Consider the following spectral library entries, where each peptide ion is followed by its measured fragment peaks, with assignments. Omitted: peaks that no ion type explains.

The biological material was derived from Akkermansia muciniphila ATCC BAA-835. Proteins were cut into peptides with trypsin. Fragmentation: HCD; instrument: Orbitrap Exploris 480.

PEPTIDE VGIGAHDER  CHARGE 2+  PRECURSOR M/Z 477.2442
110.071 4 imm(H)
129.102 8 a2
143.118 12 GI-CO internal
157.097 8 b2
171.113 5 GI internal
175.119 9 y1
209.104 2 AH internal
228.135 3 GIG internal
253.093 3 HD internal
266.126 2 GAH internal
278.628 12 y4 2+
299.172 3 GIGA internal
304.162 44 y2
314.146 7 y5 2+
327.200 2 b4
342.657 38 y6 2+
381.149 4 GAHD internal
399.199 22 y7 2+
418.706 2 y8-H2O 2+
419.187 11 y3
427.710 43 y8 2+
468.242 5 parent-H2O 2+
556.248 23 y4
627.283 15 y5
650.329 6 b7
667.275 3 y6-NH3
684.306 100 y6
797.390 13 y7
837.385 2 y8-NH3
854.412 35 y8
Match confidence: 99%

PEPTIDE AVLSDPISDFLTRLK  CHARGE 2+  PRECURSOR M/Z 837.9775
120.081 4 imm(F)
129.102 11 y1-H2O
143.118 30 a2
147.113 4 y1
171.113 43 b2
173.129 13 LS-CO internal
183.149 11 PI-CO internal
201.124 8 LS internal
211.144 5 PI internal
284.197 23 b3
298.140 14 LSD-H2O internal
316.151 18 LSD internal
353.218 3 b4-H2O
371.230 5 b4
413.201 9 LSDP internal
416.298 5 y3
468.244 10 b5-H2O
486.257 10 b5
517.347 9 y4
595.351 57 y10 2+
630.431 7 y5
652.864 11 y11 2+
752.923 23 y13 2+
777.499 21 y6
829.469 5 parent-NH3 2+
892.524 14 y7
979.558 36 y8
1092.641 10 y9
1189.695 100 y10
1304.724 18 y11
1391.755 24 y12
1504.842 8 y13
Match confidence: 99%